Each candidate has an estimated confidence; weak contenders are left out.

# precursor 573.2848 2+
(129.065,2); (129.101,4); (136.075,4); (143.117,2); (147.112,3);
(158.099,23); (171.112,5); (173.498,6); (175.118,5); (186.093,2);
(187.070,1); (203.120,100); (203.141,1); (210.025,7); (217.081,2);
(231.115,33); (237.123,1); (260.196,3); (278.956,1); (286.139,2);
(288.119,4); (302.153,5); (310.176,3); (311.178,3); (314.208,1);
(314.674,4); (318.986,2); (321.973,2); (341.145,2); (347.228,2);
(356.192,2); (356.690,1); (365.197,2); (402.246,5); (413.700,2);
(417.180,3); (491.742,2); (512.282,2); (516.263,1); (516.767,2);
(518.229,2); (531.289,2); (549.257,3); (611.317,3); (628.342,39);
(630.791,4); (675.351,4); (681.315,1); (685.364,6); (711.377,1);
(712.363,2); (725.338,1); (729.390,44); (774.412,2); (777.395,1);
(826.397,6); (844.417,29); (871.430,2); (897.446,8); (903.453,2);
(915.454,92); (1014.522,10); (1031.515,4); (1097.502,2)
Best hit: MVADTPENLR [0.99]
Mods: none; Explained intensity: 78%; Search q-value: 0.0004; Source protein: LIM and SH3 domain protein 1 (Lasp1, Q61792); Species: Mus musculus; Peptide ends: one end was not made by the enzyme; Residues the ladder does not order: N8-L9
Explained peaks: int VA-CO (143.117), int VA (171.112), y1 (175.118), int AD (187.070), a2 (203.120), int DT (217.081), b2 (231.115), int VAD (286.139), int ADT (288.119), b3 (302.153), y5(2+) (314.674), int PEN (341.145), y6-H2O(2+) (356.192), y6(2+) (365.197), y3 (402.246), b4 (417.180), b5 (518.229), y4 (531.289), y5-NH3 (611.317), y5 (628.342), y6-H2O (711.377), y6-NH3 (712.363), y6 (729.390), y7 (844.417), y8-H2O (897.446), y8 (915.454), y9 (1014.522)

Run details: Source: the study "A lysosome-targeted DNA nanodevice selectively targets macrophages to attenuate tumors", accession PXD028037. Organism(s): Mus musculus. Digest: trypsin. Spectra were acquired by HCD fragmentation; the instrument was Orbitrap Fusion Lumos.